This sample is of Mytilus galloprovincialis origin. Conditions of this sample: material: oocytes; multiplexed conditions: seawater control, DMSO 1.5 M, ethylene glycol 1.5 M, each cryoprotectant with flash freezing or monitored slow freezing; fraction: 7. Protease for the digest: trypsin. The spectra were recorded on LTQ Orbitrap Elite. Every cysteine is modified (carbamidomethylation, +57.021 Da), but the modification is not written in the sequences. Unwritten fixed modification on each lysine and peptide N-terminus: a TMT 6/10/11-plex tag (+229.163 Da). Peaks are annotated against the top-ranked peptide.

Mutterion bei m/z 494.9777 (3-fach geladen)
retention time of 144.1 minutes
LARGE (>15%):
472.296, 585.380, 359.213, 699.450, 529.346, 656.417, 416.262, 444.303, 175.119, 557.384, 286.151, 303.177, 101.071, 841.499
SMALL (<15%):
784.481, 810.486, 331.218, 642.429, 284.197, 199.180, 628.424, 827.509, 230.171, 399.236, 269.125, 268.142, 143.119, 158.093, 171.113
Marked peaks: 472.296 [b2], 585.380 [b3], 359.213 [b1], 699.450 [y6], 529.346 [y4], 656.417 [b4], 416.262 [y3], 444.303 [a2], 175.119 [y1], 557.384 [a3], 286.151 [y2-NH3], 303.177 [y2], 101.071 [Imm-Q], 841.499 [b6], 784.481 [b5], 810.486 [y7-NH3], 331.218 [a1], 642.429 [y5], 284.197 [int(GLL)], 628.424 [a4], 827.509 [y7], 230.171 [intact tag], 399.236 [y3-NH3], 143.119 [int(GL-CO)], 158.093 [y1-NH3], 171.113 [int(GL)]
Possible identities:
#1 ELLAQGLLLQR - 99%
Modified residues: only the fixed ones; Chemical formula: C64[13C]4H120N17[15N]O18; Explained intensity: 97%; Backbone bonds with an ion: 10 of 10; Source protein: Eukaryotic translation initiation factor 3 subunit C (MGAL_10B020145, A0A8B6D4L3); Organism: Mytilus galloprovincialis; Measured neutral mass: 1481.911 Da